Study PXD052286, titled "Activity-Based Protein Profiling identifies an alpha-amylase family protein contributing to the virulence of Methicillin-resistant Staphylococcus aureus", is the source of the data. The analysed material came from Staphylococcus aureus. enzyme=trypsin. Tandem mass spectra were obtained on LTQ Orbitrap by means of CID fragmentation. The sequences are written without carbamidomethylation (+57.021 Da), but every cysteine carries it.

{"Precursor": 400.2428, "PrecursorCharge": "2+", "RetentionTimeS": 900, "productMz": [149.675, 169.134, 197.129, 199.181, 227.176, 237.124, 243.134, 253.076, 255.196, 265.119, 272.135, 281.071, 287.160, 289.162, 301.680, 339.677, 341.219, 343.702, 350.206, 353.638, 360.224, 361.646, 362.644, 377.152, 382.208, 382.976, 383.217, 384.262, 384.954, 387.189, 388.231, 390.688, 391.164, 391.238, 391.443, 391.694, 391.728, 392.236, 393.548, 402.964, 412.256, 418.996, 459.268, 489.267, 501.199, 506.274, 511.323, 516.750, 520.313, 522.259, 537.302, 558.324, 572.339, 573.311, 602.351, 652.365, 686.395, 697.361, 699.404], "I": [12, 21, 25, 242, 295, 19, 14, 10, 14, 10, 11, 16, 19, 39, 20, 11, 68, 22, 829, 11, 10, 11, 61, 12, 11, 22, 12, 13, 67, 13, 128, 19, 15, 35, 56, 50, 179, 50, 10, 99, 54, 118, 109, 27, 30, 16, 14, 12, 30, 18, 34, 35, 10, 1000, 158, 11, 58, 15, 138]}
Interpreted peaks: y(2) at 289.16, y(3) at 388.23, y(4) at 459.27, y(5) at 573.31, y(5)^2+ at 287.16, y(6) at 686.40, y(6)^2+ at 343.70, b(2) at 227.18, b(3) at 341.22, b(4) at 412.26, b(5) at 511.32, y(2)-17 at 272.14, a(2) at 199.18, a(4) at 384.26, p-18^2+ at 391.24, p-17^2+ at 391.73
Peptide: ILNAVNR (70%); else IINAVNR (25%)
These differ only by I and L, which have the same mass.